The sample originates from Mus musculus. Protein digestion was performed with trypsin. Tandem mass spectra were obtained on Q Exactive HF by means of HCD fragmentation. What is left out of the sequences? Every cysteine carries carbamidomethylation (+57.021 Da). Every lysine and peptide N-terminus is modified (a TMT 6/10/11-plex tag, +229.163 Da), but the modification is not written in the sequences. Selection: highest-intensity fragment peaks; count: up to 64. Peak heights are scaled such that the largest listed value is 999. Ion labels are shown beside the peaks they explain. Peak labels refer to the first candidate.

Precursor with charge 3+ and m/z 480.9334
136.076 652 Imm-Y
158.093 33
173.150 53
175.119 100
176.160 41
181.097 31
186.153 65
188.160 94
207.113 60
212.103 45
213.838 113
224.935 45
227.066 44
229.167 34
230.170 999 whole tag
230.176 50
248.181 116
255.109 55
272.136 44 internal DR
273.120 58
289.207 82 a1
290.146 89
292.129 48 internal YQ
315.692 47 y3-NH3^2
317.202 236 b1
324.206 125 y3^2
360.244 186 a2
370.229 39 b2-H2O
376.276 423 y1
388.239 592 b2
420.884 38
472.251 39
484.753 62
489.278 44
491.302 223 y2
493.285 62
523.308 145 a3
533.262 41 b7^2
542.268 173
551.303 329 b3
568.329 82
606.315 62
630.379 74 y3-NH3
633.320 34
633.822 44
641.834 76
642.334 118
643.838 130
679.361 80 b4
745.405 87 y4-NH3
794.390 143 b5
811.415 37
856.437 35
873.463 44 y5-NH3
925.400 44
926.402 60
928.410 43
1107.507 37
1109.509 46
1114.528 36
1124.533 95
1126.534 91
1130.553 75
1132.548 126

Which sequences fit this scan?
SAYQDRDK
Probability: 99%
Other candidates: -

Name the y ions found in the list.
y1, y2 and y3.

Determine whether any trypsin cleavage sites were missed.
Count: 1. Location: after R6.

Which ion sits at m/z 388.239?
The annotation at m/z 388.239 is b2, which stands for the first 2 residues (SA), charge 1+.